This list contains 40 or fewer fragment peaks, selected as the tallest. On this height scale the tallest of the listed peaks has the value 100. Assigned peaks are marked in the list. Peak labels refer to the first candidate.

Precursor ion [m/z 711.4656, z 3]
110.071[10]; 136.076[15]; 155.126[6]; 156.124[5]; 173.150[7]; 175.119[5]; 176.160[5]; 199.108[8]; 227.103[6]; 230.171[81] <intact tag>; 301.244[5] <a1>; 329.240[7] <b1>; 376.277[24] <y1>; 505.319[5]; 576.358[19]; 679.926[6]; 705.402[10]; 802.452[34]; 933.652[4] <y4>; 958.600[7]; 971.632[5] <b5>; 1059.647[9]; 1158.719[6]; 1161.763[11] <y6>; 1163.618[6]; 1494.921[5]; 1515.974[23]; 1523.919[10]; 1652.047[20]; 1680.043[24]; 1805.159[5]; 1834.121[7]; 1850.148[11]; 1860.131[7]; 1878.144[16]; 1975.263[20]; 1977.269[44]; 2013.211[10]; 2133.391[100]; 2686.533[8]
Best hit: [+229.1629]-VLK[+229.1629]GDVEK[+229.1629]LSK[+229.1629]
P(correct): 90%
Other candidates: none close
PTMs: a TMT 6/10/11-plex tag on the N-terminus, a TMT 6/10/11-plex tag on K3, a TMT 6/10/11-plex tag on K8 and a TMT 6/10/11-plex tag on K11; Molecular formula: C86[13C]16H178N18[15N]4O25; Explained intensity: 22%; Protein match: Actin-related protein 2 (ACTR2, P61160); Location: 329-339; Neutral mass: 2131.375 Da

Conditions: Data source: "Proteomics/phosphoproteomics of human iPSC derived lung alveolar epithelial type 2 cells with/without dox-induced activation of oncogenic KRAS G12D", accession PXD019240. This one is from Homo sapiens. Recorded for this sample: strain: iPSC line with NKX2-1 GFP and SFTPC tdTomato reporters; material: iPSC-derived alveolar epithelial type 2 cells; genotype: doxycycline-inducible KRAS G12D in AAVS1; extract: whole proteome; tmt mix: doxycycline vs vehicle. Digested with trypsin. Spectra were acquired on Q Exactive HF-X. Where isotope peaks gave a fragment's charge, it was converted to its singly charged m/z.